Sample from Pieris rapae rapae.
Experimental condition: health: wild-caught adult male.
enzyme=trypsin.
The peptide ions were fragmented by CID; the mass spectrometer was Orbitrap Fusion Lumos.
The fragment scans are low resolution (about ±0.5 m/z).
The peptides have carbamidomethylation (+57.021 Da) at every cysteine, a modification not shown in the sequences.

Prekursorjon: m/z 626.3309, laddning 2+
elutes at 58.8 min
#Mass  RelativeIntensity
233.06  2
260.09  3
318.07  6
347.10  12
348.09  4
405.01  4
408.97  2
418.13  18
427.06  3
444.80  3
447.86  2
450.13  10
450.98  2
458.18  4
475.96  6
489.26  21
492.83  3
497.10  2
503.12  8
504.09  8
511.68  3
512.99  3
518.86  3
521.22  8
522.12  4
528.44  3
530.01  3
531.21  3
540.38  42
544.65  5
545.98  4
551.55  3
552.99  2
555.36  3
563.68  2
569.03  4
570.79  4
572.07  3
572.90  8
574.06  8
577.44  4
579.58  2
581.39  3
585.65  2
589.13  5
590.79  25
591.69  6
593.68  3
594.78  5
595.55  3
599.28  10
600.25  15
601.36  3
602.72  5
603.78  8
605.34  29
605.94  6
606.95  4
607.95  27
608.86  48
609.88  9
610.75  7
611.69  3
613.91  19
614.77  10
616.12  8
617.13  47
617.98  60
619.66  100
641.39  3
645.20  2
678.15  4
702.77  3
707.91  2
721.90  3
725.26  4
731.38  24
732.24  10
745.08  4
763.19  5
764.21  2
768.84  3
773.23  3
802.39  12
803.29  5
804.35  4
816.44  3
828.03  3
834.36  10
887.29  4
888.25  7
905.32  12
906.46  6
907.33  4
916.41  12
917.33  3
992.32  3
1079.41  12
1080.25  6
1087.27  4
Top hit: ATYNALEAASIK (very strong, 99%)
Formula: C55H90N14O19
Calculated mass: 1250.6507 Da
Error: -2.7 ppm
Share of listed intensity explained: 39%
Backbone bonds with an ion: 9 of 11
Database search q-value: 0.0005
Fragment ions: 260.09 is y2, 318.07 is b3-18, 347.10 is y3, 418.13 is y4, 450.13 is b4, 450.98 is b4 13C, 489.26 is y5, 503.12 is b5-18, 504.09 is b5-17, 521.22 is b5, 540.38 is y10^2+, 590.79 is y11^2+, 600.25 is y6-18, 601.36 is y6-18 13C, 617.13 is p-18^2+, 731.38 is y7, 732.24 is y7 13C, 763.19 is b7, 764.21 is b7 13C, 802.39 is y8, 803.29 is y8 13C, 834.36 is b8, 887.29 is b9-18, 905.32 is b9, 906.46 is b9 13C, 916.41 is y9, 917.33 is y9 13C, 992.32 is b10, 1079.41 is y10, 1080.25 is y10 13C